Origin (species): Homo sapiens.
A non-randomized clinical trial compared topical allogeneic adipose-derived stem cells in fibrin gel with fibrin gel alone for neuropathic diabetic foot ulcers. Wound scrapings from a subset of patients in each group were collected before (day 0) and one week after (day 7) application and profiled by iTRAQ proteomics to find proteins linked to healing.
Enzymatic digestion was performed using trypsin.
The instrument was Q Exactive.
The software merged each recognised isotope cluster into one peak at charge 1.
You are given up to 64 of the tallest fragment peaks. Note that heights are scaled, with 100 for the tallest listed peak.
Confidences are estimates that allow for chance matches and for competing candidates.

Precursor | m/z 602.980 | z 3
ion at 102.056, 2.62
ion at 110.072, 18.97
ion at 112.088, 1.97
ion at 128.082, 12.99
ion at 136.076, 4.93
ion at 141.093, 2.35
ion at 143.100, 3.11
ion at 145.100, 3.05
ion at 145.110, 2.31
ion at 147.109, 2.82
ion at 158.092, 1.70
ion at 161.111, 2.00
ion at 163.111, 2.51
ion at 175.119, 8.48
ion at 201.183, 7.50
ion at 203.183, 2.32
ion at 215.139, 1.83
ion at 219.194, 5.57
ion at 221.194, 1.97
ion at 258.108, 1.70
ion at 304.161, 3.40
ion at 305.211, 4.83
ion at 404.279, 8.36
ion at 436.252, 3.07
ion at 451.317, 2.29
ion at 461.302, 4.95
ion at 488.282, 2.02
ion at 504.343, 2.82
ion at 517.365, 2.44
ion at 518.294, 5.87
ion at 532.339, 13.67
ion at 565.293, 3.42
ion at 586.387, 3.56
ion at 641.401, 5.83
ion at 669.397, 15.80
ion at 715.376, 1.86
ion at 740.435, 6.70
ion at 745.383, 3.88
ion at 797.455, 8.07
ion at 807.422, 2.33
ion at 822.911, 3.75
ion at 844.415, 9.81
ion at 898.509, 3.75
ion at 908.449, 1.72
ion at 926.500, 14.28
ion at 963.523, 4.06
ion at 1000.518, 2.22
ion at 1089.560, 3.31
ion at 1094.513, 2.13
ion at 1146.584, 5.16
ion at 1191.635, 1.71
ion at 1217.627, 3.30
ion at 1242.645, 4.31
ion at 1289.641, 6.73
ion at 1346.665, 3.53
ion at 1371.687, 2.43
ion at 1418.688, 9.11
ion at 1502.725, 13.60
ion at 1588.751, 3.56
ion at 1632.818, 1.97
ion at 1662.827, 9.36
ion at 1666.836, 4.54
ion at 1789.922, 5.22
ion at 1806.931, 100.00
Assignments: 175.119: y1 +R; 518.294: y4 +EIT; 844.415: y8; 1000.518: y9 +R; 1242.645: y11 +LE; 1371.687: y12 +E; 436.252: b1 +[iTRAQ8plex]-M; 565.293: b2 +E; 807.422: b4 +LE; 963.523: b5 +R; 1289.641: b9; 1418.688: b10 +E; 1632.818: b12 +IT; 158.092: y1-NH3; 1806.931: prec; 102.056: immonium E; 112.088: immonium R-NH3; 305.211: tag ion
Sequence: [iTRAQ8plex]-MELERPGGN[Deamidated]EITR [98%]
Elemental formula: C68[13C]7H127N22[15N]O26S
Calculated mass: 1805.9249 Da
Bond coverage: 7 of 12
From protein: Fibrinogen alpha chain (FGA, P02671)
Neutral mass: 1805.918 Da